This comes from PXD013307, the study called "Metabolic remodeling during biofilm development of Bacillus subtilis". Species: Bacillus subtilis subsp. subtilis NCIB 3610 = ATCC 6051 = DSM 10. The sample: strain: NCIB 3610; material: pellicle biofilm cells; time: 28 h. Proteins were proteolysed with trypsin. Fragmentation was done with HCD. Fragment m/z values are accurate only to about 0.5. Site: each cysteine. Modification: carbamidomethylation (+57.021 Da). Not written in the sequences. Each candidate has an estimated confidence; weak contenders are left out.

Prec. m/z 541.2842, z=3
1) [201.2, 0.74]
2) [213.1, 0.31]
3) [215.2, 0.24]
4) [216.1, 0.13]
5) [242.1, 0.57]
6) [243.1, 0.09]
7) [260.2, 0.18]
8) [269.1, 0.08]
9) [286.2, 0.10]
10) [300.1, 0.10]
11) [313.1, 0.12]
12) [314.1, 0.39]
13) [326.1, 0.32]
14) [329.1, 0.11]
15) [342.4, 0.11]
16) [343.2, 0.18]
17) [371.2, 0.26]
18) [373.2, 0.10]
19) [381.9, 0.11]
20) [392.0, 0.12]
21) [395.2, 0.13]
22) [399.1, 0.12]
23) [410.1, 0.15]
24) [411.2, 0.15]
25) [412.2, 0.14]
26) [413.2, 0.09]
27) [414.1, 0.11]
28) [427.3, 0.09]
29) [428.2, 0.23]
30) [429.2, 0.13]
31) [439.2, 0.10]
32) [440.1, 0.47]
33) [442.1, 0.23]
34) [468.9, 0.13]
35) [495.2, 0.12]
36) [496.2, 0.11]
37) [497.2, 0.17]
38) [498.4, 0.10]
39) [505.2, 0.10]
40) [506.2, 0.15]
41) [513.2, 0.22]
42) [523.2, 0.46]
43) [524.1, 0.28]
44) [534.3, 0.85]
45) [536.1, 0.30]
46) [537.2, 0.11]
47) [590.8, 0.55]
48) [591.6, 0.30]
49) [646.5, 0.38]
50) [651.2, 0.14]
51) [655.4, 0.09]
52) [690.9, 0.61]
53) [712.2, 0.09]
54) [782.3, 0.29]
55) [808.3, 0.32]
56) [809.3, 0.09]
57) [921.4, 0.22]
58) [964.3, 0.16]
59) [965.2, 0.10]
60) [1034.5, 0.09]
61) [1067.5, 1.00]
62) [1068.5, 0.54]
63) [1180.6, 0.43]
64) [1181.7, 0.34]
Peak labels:
m/z 260.2: y(2)
m/z 373.2: y(3)
m/z 536.1: y(4)
m/z 651.2: y(5)
m/z 326.1: y(5) 2+
m/z 782.3: y(6)
m/z 427.3: y(7) 2+
m/z 468.9: y(8) 2+
m/z 1067.5: y(9)
m/z 534.3: y(9) 2+
m/z 1180.6: y(10)
m/z 590.8: y(10) 2+
m/z 655.4: y(11) 2+
m/z 690.9: y(12) 2+
m/z 313.1: b(4)
m/z 442.1: b(5)
m/z 414.1: a(5)
m/z 242.1: b(3) or y(2)-H2O
m/z 1068.5: y(9) M+1
m/z 1181.7: y(10) M+1
Hits:
1) AGIAEIMT[-18.0106]AMDYLIK (confidence 85%)
2) another sequence or form (confidence 15%)
Error: +3.2 ppm; Matched intensity: 46%; Bonds covered: 11 of 14; Protein: Peptidase T (pepT, P55179); Protein positions: 145-159; Organism: Bacillus subtilis; Order not shown by the fragments: A1-I3, I14-K15